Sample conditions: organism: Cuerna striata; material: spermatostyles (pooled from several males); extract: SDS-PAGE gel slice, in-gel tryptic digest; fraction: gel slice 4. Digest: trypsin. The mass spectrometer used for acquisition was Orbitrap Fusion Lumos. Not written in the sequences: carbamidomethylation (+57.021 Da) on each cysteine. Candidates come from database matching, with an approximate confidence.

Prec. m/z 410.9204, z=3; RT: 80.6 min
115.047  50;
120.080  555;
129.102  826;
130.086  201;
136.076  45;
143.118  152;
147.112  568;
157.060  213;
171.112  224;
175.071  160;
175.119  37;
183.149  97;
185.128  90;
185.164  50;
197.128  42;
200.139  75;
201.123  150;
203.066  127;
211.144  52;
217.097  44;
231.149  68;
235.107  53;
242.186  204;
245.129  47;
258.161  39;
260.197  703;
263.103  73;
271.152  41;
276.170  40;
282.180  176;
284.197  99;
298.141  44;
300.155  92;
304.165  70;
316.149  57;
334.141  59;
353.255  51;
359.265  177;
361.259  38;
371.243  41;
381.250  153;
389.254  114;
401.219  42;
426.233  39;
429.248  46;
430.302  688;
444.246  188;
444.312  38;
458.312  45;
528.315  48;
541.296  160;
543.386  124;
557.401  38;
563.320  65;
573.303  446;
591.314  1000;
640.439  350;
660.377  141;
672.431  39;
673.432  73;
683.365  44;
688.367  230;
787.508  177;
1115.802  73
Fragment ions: 147.11 y1+; 260.20 y2+; 359.27 y3+; 430.30 y4+; 543.39 y5+; 640.44 y6+; 787.51 y7+; 203.07 b2+; 316.15 b3+; 444.25 b4+; 591.31 b5+; 688.37 b6+; 129.10 y1-H2O+; 130.09 y1-NH3+; 242.19 y2-H2O+; 298.14 b3-H2O+; 426.23 b4-H2O+; 573.30 b5-H2O+; 175.07 a2+; 563.32 a5+; 143.12 int(AV-CO); 171.11 int(AV); 183.15 int(PI-CO); 185.13 int(IA); 211.14 int(PI); 245.13 int(FP); 276.17 int(KF); 282.18 int(PIA); 284.20 int(IAV); 381.25 int(PIAV); 389.25 int(IKF); 429.25 int(FPIA); 120.08 imm. F
What it could be:
* SDIKFPIAVLK	99%
Precursor mass error: +0.8 ppm | Bond coverage: 9 of 10 | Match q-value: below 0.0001 | Protein match: Nucleoplasmin core domain-containing protein (g.9438, A0A1B6FT77) | Position in protein: 72-82 | Observed mass: 1229.739 Da